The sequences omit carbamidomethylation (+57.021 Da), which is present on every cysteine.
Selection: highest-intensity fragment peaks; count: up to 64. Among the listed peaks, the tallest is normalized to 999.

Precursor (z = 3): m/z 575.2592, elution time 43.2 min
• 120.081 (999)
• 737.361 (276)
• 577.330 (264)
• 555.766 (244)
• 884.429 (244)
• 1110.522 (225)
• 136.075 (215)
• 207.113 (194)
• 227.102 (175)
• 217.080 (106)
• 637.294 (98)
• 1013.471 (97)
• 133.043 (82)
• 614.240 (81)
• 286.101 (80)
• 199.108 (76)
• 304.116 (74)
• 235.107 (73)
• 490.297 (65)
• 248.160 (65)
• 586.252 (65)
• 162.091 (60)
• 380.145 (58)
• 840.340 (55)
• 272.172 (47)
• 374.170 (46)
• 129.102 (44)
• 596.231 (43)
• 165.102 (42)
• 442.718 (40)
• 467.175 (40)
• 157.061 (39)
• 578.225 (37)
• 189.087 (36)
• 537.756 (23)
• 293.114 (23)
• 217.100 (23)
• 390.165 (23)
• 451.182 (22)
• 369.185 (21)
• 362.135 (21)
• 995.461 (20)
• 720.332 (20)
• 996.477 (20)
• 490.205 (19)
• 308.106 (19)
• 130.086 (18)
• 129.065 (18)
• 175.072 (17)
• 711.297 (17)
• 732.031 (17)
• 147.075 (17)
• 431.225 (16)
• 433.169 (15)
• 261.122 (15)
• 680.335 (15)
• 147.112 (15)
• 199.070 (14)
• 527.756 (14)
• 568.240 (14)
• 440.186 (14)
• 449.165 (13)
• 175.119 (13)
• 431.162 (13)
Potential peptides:
1. FSSEYPEFCSK[GG]TK (confidence 99%)
Elemental formula: C76H110N18O26S | Theoretical neutral mass: 1722.7559 Da | Explained intensity: 93% | Backbone bonds with an ion: 10 of 12 | Observed mass: 1722.756 Da | Order taken from the database: F1-S2, S3-E4
Ion assignments: imm F at 120.08 | y1-H2O at 129.10 | y1-NH3 at 130.09 | imm C(cam) at 133.04 | imm Y at 136.08 | int. SS-CO at 147.08 | y1 at 147.11 | int. SS-H2O at 157.06 | int. SS at 175.07 | int. SE-CO at 189.09 | int. SE-H2O at 199.07 | int. PE-CO at 199.11 | a2 at 207.11 | int. SE at 217.08 | b2-H2O at 217.10 | int. PE at 227.10 | b2 at 235.11 | y2 at 248.16 | int. YP at 261.12 | int. SSE-H2O at 286.10 | int. EY at 293.11 | int. SSE at 304.12 | int. FC at 308.11 | int. SEY-H2O at 362.14 | y5^2+ at 369.19 | int. PEF at 374.17 | int. SEY at 380.15 | int. EYP at 390.17 | int. SK[GG]T at 431.23 | b4-H2O at 433.17 | y6^2+ at 442.72 | b4 at 451.18 | int. SSEY at 467.18 | int. CSK[GG] at 490.21 | y3 at 490.30 | y8^2+ at 555.77 | y4 at 577.33 | a5 at 586.25 | b5-H2O at 596.23 | b5 at 614.24 | y9^2+ at 637.29 | b6 at 711.30 | y5-NH3 at 720.33 | y5 at 737.36 | b7 at 840.34 | y6 at 884.43 | y7-H2O at 995.46 | y7 at 1013.47 | y8 at 1110.52

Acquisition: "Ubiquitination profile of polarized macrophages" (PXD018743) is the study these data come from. Species sampled: Mus musculus. Conditions of this sample: material: macrophages; treatment: vehicle (PBS); extract: K-ε-GG ubiquitin remnant peptide enrichment. The digest was prepared with trypsin. Spectra were recorded on Q Exactive using HCD fragmentation.